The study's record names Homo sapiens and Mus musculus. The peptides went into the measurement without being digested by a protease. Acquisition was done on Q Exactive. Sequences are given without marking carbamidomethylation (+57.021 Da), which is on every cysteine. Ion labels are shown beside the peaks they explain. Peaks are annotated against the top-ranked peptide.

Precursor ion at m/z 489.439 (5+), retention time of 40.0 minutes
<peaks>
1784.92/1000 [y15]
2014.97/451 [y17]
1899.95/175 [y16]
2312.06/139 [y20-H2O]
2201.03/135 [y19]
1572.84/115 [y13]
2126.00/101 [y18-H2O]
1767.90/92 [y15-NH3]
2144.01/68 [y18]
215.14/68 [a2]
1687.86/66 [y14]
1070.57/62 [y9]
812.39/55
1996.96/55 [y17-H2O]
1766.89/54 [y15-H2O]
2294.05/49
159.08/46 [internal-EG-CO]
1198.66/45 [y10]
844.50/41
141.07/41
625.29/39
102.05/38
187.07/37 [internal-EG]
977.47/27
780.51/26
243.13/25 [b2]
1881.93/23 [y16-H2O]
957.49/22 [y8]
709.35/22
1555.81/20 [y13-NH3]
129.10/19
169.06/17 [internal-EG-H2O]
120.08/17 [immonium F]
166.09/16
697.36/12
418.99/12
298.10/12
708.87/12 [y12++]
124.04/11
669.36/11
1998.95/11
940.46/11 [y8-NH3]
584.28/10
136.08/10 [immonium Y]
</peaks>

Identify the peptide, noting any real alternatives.
LEGEDDPDRSMKLSFRTRAYG
Confidence: 99%
Competing matches: none in contention